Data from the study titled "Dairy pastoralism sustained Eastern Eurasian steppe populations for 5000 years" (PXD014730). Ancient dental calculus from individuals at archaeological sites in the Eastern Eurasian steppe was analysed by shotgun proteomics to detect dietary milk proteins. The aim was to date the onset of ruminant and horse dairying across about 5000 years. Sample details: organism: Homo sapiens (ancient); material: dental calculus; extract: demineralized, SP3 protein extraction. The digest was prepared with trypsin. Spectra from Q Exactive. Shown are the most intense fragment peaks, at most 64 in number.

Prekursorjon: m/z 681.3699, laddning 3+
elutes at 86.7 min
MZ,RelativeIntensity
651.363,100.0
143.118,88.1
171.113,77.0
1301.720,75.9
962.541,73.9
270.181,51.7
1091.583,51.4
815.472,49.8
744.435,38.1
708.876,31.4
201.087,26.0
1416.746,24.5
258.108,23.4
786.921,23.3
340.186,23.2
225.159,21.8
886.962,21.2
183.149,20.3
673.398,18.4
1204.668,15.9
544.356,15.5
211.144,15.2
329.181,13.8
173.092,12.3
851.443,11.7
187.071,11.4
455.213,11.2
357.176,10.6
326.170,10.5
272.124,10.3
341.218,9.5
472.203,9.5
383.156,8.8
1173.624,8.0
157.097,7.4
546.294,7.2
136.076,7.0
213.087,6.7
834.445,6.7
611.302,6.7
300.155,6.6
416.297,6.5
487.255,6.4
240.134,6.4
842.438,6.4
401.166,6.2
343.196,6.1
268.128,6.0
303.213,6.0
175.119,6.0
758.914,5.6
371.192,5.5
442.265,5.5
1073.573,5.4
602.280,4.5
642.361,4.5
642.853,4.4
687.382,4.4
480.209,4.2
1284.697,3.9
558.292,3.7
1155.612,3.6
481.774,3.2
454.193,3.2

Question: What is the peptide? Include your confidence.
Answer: GLVAEGVN(deam)PLEFAAEQLRK 0.99

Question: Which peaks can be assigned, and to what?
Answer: {"y2": 303.21, "y3": 416.30, "y4": 544.36, "y5": 673.40, "y6": 744.44, "y7": 815.47, "y8": 962.54, "y8^2": 481.77, "y9": 1091.58, "y9^2": 546.29, "y10": 1204.67, "y11": 1301.72, "y11^2": 651.36, "y12": 1416.75, "y12^2": 708.88, "y14^2": 786.92, "y15^2": 851.44, "y16^2": 886.96, "b2": 171.11, "b3": 270.18, "b4": 341.22, "y9-H2O": 1073.57, "y11-NH3": 1284.70, "y11-H2O^2": 642.36, "y11-NH3^2": 642.85, "y15-H2O^2": 842.44, "a2": 143.12, "int(GV)": 157.10, "int(AE-CO)": 173.09, "int(PL-CO)": 183.15, "int(EG)": 187.07, "int(AE)": 201.09, "int(PL)": 211.14, "int(N(deam)P)": 213.09, "int(EQ)": 258.11, "int(GVN(deam))": 272.12, "int(VAE)": 300.16, "int(N(deam)PL)": 326.17, "int(PLE)": 340.19, "int(VAEG)": 357.18, "int(EQL)": 371.19, "int(EGVN(deam))": 401.17, "int(N(deam)PLE)": 455.21, "int(PLEF)": 487.26, "int(PLEFA)": 558.29}

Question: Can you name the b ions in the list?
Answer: b2, b3 and b4.